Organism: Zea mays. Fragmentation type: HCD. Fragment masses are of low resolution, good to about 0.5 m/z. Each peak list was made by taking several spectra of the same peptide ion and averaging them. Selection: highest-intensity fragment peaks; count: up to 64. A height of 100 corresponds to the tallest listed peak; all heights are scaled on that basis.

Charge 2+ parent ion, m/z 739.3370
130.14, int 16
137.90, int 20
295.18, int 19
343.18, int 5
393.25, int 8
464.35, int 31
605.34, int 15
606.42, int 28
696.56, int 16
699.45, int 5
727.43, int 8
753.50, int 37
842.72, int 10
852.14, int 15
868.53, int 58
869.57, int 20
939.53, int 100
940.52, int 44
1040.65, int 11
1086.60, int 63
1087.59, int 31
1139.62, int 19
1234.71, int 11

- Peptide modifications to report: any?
  Negative.

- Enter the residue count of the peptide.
  13 amino acid residues.

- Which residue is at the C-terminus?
  K (lysine).

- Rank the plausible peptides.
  {"DEFFADFAASMVK": "confident, 99%"}

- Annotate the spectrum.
  y4 464.35, y6 606.42, y7 753.50, y8 868.53, y9 939.53, y10 1086.60, y1-NH3 130.14, y8+i 869.57, y9+i 940.52, y10+i 1087.59

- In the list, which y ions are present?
  y4, y6, y7, y8, y9 and y10.

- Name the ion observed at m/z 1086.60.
  m/z 1086.60: y10, the last 10 residues (FADFAASMVK), charge 1+.

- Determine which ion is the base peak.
  The identity of the m/z 939.53 peak is y9: the last 9 residues (ADFAASMVK), charge 1+.